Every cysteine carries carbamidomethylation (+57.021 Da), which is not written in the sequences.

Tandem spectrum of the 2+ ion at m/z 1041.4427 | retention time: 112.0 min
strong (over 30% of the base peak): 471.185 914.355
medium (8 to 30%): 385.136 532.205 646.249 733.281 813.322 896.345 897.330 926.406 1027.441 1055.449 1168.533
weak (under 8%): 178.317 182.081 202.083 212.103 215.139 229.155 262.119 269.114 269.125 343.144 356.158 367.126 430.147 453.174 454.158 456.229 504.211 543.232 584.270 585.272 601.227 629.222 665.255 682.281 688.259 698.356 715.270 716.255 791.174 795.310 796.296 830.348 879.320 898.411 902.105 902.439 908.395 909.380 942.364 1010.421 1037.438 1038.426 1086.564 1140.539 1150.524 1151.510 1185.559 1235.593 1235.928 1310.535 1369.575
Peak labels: 182.081 [y1], 269.114 [y2], 914.355 [y8], 1027.441 [y9], 1369.575 [y12], 1055.449 [b10], 1168.533 [b11], 896.345 [y8-H2O], 897.330 [y8-NH3], 1010.421 [y9-NH3], 1037.438 [b10-H2O], 1038.426 [b10-NH3], 1150.524 [b11-H2O], 1151.510 [b11-NH3], 215.139 [a2], 1140.539 [a11], 202.083 [NS internal], 212.103 [PN internal], 262.119 [FN internal], 269.125 [PGN internal], 343.144 [PNM internal], 356.158 [PGNS internal], 385.136 [PDGD internal], 456.229 [PNMI internal], 471.185 [PGNSD internal], 532.205 [PDGDF internal], 646.249 [PDGDFN internal]
Putative IDs: {"EIPGNSDPNMIPDGDFNSY": "90%"}
Formula: C89H128N22O34S
Theoretical neutral mass: 2080.8684 Da
Error: +1.2 ppm
Matched intensity: 66%
Backbone bonds with an ion: 5 of 18
Precursor neutral mass: 2080.871 Da
Residues whose order the peaks leave open: E1-D7, P8-M10, P12-N17

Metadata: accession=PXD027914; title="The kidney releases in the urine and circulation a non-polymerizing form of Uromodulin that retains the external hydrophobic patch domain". The sample was sourced from Homo sapiens. Conditions of this sample: method: Orbitrap Fusion Lumos, chymotrypsin digest, EThcD. The protein sample was treated with chymotrypsin for digestion. Peptides were fragmented with HCD.